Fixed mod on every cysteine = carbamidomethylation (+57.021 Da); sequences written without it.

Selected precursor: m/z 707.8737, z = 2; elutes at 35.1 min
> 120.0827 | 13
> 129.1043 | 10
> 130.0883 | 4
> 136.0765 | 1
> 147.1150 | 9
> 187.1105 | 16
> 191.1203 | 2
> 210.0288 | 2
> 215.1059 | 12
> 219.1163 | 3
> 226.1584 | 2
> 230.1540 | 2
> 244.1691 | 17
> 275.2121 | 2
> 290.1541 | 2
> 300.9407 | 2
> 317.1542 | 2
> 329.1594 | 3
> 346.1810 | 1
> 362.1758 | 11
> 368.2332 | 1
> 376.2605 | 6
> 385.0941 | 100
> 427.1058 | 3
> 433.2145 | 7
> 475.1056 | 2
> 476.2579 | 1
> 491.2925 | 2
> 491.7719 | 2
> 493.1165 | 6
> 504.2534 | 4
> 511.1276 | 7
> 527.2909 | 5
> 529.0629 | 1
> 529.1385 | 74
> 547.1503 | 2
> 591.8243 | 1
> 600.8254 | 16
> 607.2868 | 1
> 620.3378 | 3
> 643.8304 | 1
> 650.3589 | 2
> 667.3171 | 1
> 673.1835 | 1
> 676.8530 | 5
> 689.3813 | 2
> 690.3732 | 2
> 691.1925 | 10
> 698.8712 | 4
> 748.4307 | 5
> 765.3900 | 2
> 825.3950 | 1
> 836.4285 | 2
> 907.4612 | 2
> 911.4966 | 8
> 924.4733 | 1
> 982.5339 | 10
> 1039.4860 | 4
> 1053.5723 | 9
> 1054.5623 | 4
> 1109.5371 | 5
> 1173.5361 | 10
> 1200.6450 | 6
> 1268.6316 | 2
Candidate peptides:
1. DVFAAYKEDTKK | 99%
Formula: C64H99N15O21
Theoretical neutral mass: 1413.7140 Da
Error: +13.3 ppm
Share of listed intensity explained: 39%
Cleavages seen: 11 of 11
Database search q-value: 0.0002
From protein: peptidylprolyl isomerase (BTBSAS_90081, A0A1D2KYS8)
Species: Brochothrix thermosphacta
Precursor neutral mass: 1413.733 Da
Order not shown by the fragments: none
Peak identities: 187.1105: a2, 600.8254: y10++, 120.0827: imm F, 215.1059: b2, 362.1758: b3, 982.5339: y8, 129.1043: y1-H2O, 147.1150: y1, 1053.5723: y9, 911.4966: y7, 433.2145: b4, 376.2605: y3, 1200.6450: y10, 748.4307: y6, 527.2909: y9++, 504.2534: b5, 1039.4860: b9, 130.0883: y1-NH3, 698.8712: precursor-H2O++, 620.3378: y5, 650.3589: y11++, 1268.6316: b11, 290.1541: internal FAA, 491.7719: y8++, 491.2925: y4, 275.2121: y2, 136.0765: imm Y, 476.2579: a5, 591.8243: y10-H2O++, 667.3171: b6

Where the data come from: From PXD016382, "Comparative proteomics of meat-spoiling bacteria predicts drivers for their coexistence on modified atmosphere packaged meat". The sample: material: bacterial cells; medium: meat simulation medium; time: exponential growth phase. The proteins underwent trypsin digestion. These are HCD spectra acquired on Q Exactive HF-X.